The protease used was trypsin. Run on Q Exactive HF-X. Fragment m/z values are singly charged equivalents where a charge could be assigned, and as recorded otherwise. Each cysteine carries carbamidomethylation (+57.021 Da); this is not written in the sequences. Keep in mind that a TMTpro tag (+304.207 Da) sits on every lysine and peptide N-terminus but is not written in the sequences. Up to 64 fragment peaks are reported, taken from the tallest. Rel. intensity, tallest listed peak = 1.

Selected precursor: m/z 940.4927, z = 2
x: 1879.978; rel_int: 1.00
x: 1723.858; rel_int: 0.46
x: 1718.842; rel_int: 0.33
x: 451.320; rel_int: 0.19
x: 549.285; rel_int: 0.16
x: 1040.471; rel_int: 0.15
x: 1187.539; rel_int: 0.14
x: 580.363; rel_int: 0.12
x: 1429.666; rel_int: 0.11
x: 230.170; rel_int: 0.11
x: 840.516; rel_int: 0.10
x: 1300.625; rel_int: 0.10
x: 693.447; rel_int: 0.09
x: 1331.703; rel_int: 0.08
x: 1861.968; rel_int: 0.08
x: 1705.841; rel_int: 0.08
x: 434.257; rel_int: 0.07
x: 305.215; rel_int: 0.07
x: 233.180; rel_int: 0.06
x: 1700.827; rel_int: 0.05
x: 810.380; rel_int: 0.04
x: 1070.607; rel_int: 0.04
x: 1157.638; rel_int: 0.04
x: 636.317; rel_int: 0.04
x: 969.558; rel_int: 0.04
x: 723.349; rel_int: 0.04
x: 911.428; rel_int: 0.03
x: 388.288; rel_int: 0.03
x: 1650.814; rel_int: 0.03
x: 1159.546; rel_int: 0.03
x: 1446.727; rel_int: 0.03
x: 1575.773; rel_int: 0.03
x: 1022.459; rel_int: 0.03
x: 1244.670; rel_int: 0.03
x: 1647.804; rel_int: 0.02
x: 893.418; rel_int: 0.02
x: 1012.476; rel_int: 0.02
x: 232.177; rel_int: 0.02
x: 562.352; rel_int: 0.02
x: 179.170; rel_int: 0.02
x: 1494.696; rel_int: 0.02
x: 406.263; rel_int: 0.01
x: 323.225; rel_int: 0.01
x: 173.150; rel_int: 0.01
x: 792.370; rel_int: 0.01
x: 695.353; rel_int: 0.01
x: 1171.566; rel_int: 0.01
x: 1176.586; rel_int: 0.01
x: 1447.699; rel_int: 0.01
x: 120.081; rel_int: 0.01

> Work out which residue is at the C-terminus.
That is lysine (K).

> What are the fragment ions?
y1 451.320 | y2 580.363 | y3 693.447 | y4 840.516 | y5 969.558 | y6 1070.607 | y7 1157.638 | y8 1244.670 | y9 1331.703 | y10 1446.727 | b1 434.257 | b2 549.285 | b3 636.317 | b4 723.349 | b5 810.380 | b6 911.428 | b7 1040.471 | b8 1187.539 | b9 1300.625 | b10 1429.666 | y2-H2O 562.352 | b5-H2O 792.370 | b6-H2O 893.418 | b7-H2O 1022.459 | a1 406.263 | a4 695.353 | a7 1012.476 | a8 1159.546 | p 1879.978 | imm F 120.081 | intact tag 305.215

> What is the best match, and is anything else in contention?
EDSSSTEFLEK
Match confidence: very strong, 99%

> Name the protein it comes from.
Sorting nexin-1 (SNX1, A0A9F3W1P6), residues 179 to 189.

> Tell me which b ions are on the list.
b1, b2, b3, b4, b5, b6, b7, b8, b9 and b10.